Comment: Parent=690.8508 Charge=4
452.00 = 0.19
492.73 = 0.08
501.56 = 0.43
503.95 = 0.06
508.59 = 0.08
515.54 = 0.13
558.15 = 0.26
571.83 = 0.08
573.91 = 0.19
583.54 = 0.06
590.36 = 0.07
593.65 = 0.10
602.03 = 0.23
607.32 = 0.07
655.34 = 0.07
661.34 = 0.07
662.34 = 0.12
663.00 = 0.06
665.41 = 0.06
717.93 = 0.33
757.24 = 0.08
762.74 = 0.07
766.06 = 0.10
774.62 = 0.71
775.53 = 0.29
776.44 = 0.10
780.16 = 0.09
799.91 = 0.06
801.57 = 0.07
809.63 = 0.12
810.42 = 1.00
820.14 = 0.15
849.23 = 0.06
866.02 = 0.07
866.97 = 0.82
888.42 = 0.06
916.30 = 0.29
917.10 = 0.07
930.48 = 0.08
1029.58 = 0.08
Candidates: {"DTMRKAGGIVLANAC(+57.02)GPC(+57.02)IGQWKRT": "strong"}
Modified residues: carbamidomethylation on C15 and carbamidomethylation on C18
Precursor error: -1.5 ppm
Backbone bonds with an ion: 6 of 24
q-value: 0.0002
Source protein: Aconitate hydratase, mitochondrial (SPAC24C9.06c, O13966)
Residues: 441-465
Organism: Schizosaccharomyces pombe
Measured neutral mass: 2759.374 Da
Marked peaks:
* 515.54 = b_10++
* 590.36 = y_4
* 602.03 = y_10++
* 607.32 = b_12++
* 655.34 = b_13-H2O++
* 774.62 = y_13++
* 780.16 = b_15++
* 888.42 = y_7
* 916.30 = y_16++
* 930.48 = b_9
* 1029.58 = b_10 or y_19++

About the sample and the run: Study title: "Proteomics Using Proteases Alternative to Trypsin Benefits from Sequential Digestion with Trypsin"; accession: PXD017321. The biological source of the sample is Schizosaccharomyces pombe OY26. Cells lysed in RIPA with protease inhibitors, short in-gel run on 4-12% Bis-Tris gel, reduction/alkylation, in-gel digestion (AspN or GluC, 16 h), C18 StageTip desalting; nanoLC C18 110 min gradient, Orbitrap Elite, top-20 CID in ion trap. Digested with Asp-N. The instrument in this experiment was LTQ Orbitrap Elite; ions were fragmented by CID. Fragment m/z values are accurate only to about 0.5.